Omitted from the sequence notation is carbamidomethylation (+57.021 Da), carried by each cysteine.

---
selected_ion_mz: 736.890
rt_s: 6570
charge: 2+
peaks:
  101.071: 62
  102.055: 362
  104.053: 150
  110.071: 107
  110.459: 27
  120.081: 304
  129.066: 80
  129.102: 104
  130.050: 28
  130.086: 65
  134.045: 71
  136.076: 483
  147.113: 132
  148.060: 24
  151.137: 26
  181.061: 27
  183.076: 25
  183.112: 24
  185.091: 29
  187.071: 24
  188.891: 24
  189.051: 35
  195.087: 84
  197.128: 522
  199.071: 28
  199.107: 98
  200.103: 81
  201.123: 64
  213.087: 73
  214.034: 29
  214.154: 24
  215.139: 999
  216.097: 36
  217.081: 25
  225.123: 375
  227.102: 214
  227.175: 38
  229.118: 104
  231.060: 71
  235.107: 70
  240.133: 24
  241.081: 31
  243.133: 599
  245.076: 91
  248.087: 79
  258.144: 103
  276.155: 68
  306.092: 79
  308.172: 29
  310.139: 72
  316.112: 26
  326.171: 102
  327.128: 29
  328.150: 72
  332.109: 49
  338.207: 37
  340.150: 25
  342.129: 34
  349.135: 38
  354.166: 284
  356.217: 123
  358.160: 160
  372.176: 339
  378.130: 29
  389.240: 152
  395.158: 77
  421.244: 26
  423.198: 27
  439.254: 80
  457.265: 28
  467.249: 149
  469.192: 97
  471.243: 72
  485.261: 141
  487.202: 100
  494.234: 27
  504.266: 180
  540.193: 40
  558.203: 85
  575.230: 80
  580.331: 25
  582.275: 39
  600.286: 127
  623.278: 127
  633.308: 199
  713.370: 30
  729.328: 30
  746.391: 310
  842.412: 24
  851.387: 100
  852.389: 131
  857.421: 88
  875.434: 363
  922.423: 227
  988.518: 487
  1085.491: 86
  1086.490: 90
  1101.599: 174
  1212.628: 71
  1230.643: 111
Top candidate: Q[Deamidated]IEILELEDLEK (confidence 99%)
Mods: deamidation on Q1
Formula: C65H109N13O25
Calculated mass: 1471.7658 Da
Backbone bonds with an ion: 10 of 11
Protein: Nuclear pore complex protein Nup160 (NUP160, Q12769)
Protein's organism: Homo sapiens
Order not fixed by the main ion series: Q1-I2
Marked peaks: 102.055 (a1), 129.102 (y1-H2O), 130.086 (y1-NH3), 147.113 (y1), 201.123 (int DL-CO), 215.139 (a2), 217.081 (int ED-CO), 225.123 (b2-H2O), 227.175 (int IL), 229.118 (int DL), 243.133 (b2), 245.076 (int ED), 258.144 (y2-H2O), 276.155 (y2), 338.207 (int IEI-H2O), 340.150 (int LED-H2O), 354.166 (b3-H2O), 356.217 (int IEI), 358.160 (int LED), 372.176 (b3), 389.240 (y3), 457.265 (a4), 467.249 (b4-H2O), 471.243 (int LEDL), 485.261 (b4), 487.202 (int ELED), 504.266 (y4), 580.331 (b5-H2O), 633.308 (y5), 746.391 (y6), 857.421 (y7-H2O), 875.434 (y7), 988.518 (y8), 1101.599 (y9), 1212.628 (y10-H2O), 1230.643 (y10)

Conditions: Derived from Homo sapiens. Sample conditions: material: T lymphocyte nuclei; extract: TiO2 phosphopeptide enrichment; silac mix: resting vs IL-2 stimulated 5 min. Digestion protease: trypsin. The data were collected using HCD fragmentation.